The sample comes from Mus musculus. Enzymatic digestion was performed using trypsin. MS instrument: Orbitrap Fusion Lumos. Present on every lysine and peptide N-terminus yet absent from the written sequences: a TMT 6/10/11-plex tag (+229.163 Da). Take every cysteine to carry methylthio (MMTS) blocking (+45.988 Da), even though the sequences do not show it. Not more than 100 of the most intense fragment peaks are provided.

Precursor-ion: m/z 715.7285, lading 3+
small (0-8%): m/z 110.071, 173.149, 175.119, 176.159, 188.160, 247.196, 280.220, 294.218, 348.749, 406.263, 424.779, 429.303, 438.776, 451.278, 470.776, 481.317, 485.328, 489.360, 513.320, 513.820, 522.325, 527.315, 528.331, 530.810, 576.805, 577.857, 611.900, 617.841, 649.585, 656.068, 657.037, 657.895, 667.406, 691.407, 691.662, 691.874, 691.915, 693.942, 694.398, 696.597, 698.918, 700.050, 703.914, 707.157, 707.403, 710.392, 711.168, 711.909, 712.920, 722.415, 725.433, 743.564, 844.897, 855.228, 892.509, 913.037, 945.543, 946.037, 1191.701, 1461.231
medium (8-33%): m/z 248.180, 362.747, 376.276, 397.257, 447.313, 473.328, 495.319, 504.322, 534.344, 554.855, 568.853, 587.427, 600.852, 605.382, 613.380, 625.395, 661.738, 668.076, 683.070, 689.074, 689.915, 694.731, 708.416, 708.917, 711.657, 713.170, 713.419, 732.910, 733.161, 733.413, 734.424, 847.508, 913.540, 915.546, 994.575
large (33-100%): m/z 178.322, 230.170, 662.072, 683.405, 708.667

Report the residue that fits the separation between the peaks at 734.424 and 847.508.
For a gap of 113.084, the match is leucine or isoleucine (L/I), with residue mass 113.084.

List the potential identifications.
KHS[Phospho]M[Oxidation]LFIEASAK (prob. 99%)

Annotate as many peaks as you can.
| m/z | ion |
|---|---|
| 376.276 | y1 |
| 447.313 | y2 |
| 534.344 | y3 |
| 605.382 | y4 |
| 734.424 | y5 |
| 847.508 | y6 |
| 994.575 | y7 |
| 587.427 | b1 |
| 294.218 | b1 2+ |
| 362.747 | b2 2+ |
| 429.303 | y2-H2O |
| 397.257 | b3-H3PO4 2+ |
| 470.776 | b4-H3PO4 2+ |
| 527.315 | b5-H3PO4 2+ |
| 600.852 | b6-H3PO4 2+ |
| 683.070 | precursor-H3PO4 3+ |
| 694.398 | precursor-CH4SO 3+ |
| 110.071 | imm. H |
| 230.170 | whole tag |
| 694.731 | precursor-CH4SO 3+ M+1 |

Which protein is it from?
Ras-related protein Rab-18 (Rab18, P35293), residues 142 to 153.